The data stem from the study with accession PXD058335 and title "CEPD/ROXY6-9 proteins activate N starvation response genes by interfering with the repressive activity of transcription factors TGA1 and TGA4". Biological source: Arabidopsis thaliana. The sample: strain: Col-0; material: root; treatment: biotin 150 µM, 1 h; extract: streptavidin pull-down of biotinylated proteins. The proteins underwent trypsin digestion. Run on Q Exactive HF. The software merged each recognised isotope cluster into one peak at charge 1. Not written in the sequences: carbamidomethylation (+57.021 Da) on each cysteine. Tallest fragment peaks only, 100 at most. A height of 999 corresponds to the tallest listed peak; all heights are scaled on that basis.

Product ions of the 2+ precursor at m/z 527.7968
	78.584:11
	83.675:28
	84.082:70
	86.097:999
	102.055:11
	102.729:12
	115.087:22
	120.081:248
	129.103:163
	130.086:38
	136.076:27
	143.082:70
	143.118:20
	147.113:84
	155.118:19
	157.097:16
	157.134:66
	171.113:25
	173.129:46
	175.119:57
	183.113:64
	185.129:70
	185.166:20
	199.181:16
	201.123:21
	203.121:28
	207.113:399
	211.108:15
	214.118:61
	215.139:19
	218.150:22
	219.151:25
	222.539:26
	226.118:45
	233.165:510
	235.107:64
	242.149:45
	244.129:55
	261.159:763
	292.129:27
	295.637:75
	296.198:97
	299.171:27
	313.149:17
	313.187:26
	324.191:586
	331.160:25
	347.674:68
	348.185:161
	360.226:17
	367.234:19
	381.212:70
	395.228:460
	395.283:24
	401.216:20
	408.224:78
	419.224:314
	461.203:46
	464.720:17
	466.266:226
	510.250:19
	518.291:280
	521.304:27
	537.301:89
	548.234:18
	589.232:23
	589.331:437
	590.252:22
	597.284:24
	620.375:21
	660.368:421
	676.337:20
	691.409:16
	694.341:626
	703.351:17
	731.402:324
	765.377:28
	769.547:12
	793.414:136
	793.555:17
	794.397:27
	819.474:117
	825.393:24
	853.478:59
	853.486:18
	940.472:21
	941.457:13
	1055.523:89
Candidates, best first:
1. (-17.03)-QVIAAAVASNK: 99%
Mods: cyclisation to pyroglutamate on the N-terminus; Formula: C46H79N13O15; Monoisotopic mass: 1053.5819 Da; Precursor error: -2.7 ppm; Intensity explained: 63%; Cleavages seen: 9 of 10; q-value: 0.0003; Protein: OVARIAN TUMOR DOMAIN-containing deubiquitinating enzyme 2 (OTU2, Q9LPT6); Location: 37-47; Taxon: Arabidopsis thaliana
Marked peaks:
84.082 → imm K-NH3
86.097 → imm L/I
115.087 → int AA-CO
129.103 → y1-H2O
130.086 → y1-NH3
143.082 → int AA
143.118 → int AV-CO
147.113 → y1
157.134 → int IA-CO
171.113 → int AV
183.113 → a2
185.129 → int IA
211.108 → b2
214.118 → int AAA
242.149 → int AAV
244.129 → y2-NH3
261.159 → y2
296.198 → a3
313.187 → int AAAV
324.191 → b3
331.160 → y3-NH3
348.185 → y3
367.234 → a4
395.228 → b4
401.216 → y4-H2O
419.224 → y4
466.266 → b5
518.291 → y5
537.301 → b6
589.331 → y6
660.368 → y7
731.402 → y8